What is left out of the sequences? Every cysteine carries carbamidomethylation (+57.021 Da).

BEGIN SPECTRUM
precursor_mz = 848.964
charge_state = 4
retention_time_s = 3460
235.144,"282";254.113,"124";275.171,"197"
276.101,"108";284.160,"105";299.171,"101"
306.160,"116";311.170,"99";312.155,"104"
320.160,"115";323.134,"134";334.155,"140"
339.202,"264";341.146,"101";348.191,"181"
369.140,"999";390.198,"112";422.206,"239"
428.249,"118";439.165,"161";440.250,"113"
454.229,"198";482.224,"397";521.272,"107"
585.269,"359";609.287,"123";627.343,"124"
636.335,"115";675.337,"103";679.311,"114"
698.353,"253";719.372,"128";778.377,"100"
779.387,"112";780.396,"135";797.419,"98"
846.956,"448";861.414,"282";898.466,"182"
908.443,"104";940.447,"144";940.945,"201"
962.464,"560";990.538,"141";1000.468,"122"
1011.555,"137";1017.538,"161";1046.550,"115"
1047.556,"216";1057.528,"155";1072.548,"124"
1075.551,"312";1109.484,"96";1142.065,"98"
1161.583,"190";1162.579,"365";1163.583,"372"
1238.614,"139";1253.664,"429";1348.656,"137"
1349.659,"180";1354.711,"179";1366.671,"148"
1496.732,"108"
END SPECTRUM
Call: ISQVQYLGQLLSEAGIPIQTPVGGHAVFVDAGK (confidence 90%)
Monoisotopic mass: 3391.8140 Da | Share of listed intensity explained: 21% | Bonds covered: 9 of 32 | Taxon: Coprothermobacter proteolyticus | Measured neutral mass: 3391.827 Da
Peaks accounted for:
y3: 275.171
internal-LGQ: 299.171
b3-H2O: 311.170
b3-NH3: 312.155
internal-PIQ: 339.202
y4: 390.198
b4: 428.249
internal-PIQT: 440.250
y6: 636.335
b6: 719.372
y17++: 846.956
b9: 1017.538
y13: 1253.664
y14: 1354.711

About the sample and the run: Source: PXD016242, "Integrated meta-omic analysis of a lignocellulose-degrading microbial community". The sample: organism: SEM1b microbial consortium (Ruminiclostridium thermocellum, Coprothermobacter proteolyticus, Methanothermobacter thermautotrophicus and others); material: cells from culture; medium: spruce cellulose medium; time: 13 h. Protease used: trypsin. Which instrument and fragmentation? Q Exactive and HCD.